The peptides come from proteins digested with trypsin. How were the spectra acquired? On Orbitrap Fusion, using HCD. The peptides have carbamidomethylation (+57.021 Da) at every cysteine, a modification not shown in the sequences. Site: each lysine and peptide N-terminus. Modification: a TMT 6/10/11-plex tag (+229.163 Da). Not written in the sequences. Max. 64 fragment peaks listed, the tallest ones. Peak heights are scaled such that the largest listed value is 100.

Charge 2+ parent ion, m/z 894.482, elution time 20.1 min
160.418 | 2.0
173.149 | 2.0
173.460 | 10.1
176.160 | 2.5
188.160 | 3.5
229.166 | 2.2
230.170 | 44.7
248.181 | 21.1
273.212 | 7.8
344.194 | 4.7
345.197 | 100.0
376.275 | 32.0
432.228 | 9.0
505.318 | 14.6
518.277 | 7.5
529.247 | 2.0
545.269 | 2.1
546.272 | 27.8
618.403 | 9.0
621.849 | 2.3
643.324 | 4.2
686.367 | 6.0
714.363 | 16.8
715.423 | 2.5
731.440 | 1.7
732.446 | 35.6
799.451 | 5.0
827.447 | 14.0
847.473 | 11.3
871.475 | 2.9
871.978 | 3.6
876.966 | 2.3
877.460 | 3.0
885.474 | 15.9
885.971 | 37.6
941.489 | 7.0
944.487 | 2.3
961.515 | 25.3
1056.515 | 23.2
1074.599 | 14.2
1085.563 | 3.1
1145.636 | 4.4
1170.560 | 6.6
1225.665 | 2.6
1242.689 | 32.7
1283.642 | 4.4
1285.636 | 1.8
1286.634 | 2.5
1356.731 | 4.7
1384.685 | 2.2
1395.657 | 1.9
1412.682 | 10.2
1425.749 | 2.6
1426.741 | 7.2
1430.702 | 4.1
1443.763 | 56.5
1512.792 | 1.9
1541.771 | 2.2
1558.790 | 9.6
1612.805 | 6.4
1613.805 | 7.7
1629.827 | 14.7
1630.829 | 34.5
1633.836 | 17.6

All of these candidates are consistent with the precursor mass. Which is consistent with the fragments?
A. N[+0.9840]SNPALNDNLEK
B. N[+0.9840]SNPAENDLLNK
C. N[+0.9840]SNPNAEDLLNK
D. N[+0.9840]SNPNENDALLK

A, namely N[+0.9840]SNPALNDNLEK.

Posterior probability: 99%
Matched peaks: tag ion (230.170) | b1 (345.197) | y1 (376.275) | b2 (432.228) | y2 (505.318) | a3 (518.277) | b3-17 (529.247) | b3 (546.272) | y3 (618.403) | y9^2 (621.849) | b4 (643.324) | a5 (686.367) | b5 (714.363) | y4-17 (715.423) | y4 (732.446) | a6 (799.451) | b6 (827.447) | y5 (847.473) | parent-18^2 (885.474) | parent-17^2 (885.971) | b7 (941.489) | y6-17 (944.487) | y6 (961.515) | b8 (1056.515) | y7 (1074.599) | y8 (1145.636) | b9 (1170.560) | y9-17 (1225.665) | y9 (1242.689) | b10 (1283.642) | y10 (1356.731) | a11 (1384.685) | b11-17 (1395.657) | b11 (1412.682) | y11-18 (1425.749) | y11-17 (1426.741) | y11 (1443.763)